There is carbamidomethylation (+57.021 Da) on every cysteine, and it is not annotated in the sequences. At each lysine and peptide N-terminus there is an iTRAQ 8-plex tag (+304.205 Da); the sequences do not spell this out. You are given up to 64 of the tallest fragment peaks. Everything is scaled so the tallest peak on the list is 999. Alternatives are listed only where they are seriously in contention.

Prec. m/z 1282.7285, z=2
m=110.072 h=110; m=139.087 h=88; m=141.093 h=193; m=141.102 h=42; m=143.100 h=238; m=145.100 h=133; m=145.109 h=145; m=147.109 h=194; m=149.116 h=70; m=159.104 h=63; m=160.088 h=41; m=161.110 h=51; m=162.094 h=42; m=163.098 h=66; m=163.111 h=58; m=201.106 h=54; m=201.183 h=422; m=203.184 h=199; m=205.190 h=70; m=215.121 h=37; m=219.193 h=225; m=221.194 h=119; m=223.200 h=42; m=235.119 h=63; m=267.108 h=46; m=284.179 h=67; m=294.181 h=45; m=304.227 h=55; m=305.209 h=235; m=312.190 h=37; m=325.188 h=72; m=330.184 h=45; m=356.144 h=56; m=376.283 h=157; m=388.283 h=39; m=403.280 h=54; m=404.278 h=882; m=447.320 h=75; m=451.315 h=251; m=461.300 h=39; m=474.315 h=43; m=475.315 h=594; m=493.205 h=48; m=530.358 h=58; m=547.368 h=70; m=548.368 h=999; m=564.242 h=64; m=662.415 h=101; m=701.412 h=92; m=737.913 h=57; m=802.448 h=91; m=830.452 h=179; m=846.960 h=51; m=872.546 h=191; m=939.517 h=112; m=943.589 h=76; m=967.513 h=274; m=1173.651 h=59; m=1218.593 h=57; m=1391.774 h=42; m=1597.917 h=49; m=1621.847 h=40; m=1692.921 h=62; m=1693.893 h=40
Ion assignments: {"y1": 451.315, "y2": 548.368, "y3": 662.415, "y5": 872.546, "y6": 943.589, "y12": 1597.917, "b1": 404.278, "b2": 475.315, "b4": 701.412, "b5": 830.452, "b6": 967.513, "b10": 1391.774, "b12": 1621.847, "b13": 1692.921, "b13 2+": 846.960, "y2-H2O": 530.358, "b11-H2O 2+": 737.913, "a1": 376.283, "a2": 447.320, "a6": 939.517, "int HP": 235.119, "int EH": 267.108, "int PTL-H2O": 294.181, "int PTL": 312.190, "int PLN": 325.188, "int PEE": 356.144, "int PEEH": 493.205, "immonium H": 110.072, "tag ion": 305.209}
Call: VAPEEHPTLLTEAPLNPK
Certainty: 99%
Chemical formula: C102[13C]14H190N28[15N]2O34
Intensity explained: 60%
Bond coverage: 11 of 17
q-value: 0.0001
Neutral mass: 2563.442 Da

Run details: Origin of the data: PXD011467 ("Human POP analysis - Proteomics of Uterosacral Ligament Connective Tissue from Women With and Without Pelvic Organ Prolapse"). Derived from Homo sapiens. The sample: material: uterosacral ligament connective tissue. The protease here was trypsin. Measured on Q Exactive.